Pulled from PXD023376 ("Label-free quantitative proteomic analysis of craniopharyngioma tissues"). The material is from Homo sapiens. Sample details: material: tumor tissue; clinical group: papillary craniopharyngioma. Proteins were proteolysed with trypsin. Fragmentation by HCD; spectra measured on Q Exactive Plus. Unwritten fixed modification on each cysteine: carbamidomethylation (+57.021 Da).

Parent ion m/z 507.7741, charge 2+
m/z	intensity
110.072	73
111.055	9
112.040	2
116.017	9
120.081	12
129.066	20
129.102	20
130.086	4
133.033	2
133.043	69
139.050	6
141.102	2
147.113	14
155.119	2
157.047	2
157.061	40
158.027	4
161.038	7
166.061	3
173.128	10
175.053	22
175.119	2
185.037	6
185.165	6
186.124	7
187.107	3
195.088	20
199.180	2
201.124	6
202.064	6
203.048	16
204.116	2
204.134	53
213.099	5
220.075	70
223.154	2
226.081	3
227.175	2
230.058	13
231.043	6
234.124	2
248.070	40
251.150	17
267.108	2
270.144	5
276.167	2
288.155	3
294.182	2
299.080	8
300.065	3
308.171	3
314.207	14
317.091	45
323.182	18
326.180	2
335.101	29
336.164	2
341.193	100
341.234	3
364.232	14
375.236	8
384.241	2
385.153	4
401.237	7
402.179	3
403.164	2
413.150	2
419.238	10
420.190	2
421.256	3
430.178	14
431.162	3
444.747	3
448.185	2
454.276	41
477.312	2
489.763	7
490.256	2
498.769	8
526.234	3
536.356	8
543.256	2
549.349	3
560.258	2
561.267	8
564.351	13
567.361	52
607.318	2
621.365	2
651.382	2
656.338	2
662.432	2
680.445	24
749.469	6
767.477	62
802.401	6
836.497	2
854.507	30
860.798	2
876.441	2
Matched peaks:
147.11 y1
204.13 y2
341.19 y3
454.28 y4
567.36 y5
680.45 y6
767.48 y7
384.24 y7^2
854.51 y8
248.07 b2
335.10 b3
448.19 b4
561.27 b5
129.10 y1-18
130.09 y1-17
186.12 y2-18
187.11 y2-17
323.18 y3-18
749.47 y7-18
375.24 y7-18^2
836.50 y8-18
230.06 b2-18
317.09 b3-18
430.18 b4-18
543.26 b5-18
656.34 b6-18
133.04 a1
220.08 a2
420.19 a4
498.77 prec-18^2
173.13 int(SI-28)
195.09 int(HG)
199.18 int(IL-28)
201.12 int(SI)
223.15 int(LH-28)
227.18 int(IL)
251.15 int(LH)
270.14 int(SSI-18)
288.16 int(SSI)
308.17 int(LHG)
314.21 int(SIL)
364.23 int(LLH)
401.24 int(SSIL)
421.26 int(LLHG)
110.07 imm H
Candidate peptides:
- CSSILLHGK, 99%
Theoretical neutral mass: 1013.5328 Da | Error: +0.8 ppm | Bond coverage: 8 of 8 | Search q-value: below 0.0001 | From protein: Sodium/potassium-transporting ATPase subunit alpha-1 (ATP1A1, P05023) | Position in protein: 518-526 | Order taken from the database: none